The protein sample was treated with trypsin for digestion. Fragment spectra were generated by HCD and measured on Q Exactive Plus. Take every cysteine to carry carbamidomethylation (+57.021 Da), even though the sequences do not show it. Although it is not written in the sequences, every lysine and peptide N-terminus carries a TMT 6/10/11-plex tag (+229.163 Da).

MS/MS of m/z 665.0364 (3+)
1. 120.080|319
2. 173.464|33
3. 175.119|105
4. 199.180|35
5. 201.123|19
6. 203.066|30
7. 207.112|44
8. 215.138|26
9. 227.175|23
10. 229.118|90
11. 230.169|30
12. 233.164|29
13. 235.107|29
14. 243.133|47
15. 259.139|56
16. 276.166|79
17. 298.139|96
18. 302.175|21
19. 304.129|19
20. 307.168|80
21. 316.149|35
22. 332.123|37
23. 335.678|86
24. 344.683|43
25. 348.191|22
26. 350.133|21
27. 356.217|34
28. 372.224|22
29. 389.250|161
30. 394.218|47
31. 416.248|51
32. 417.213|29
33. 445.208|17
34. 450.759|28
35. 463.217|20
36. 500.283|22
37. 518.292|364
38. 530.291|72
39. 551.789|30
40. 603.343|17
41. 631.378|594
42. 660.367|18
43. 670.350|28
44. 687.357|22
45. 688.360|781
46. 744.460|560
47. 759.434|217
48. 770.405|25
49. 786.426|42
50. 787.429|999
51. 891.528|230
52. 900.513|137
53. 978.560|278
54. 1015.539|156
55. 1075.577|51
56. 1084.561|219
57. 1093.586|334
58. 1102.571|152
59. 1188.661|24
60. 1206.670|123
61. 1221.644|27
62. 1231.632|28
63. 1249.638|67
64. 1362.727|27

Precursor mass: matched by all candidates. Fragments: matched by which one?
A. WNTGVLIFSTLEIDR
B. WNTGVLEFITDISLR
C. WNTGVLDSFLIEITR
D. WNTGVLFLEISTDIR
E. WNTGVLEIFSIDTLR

(C)

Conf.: 99%
Peaks accounted for:
787.429 b5
688.360 b4
631.378 y5
744.460 y6
518.292 y4
1093.586 y9
120.080 immonium F
978.560 y8
891.528 y7
1084.561 b8-18
759.434 a5
389.250 y3
1015.539 b7
1102.571 b8
900.513 b6
1206.670 y10
175.119 y1
298.139 LDS-18 internal
229.118 LD internal
276.166 y2
530.291 b2
1249.638 b9
259.139 y2-17
416.248 b1
1075.577 y9-18
243.133 IE internal
207.112 SF-28 internal
332.123 DSF-18 internal
316.149 LDS internal
199.180 LI-28 internal
356.217 LIE internal
230.169 intact tag
203.066 DS internal
235.107 SF internal
1231.632 b9-18
670.350 b4-18
1362.727 b10
1221.644 a9
215.138 IT internal
770.405 b5-17
1188.661 y10-18
227.175 LI internal
372.224 y3-17
500.283 y4-18
348.191 SFL internal
350.133 DSF internal
463.217 LDSF internal
201.123 LD-28 internal
660.367 a4
603.343 a3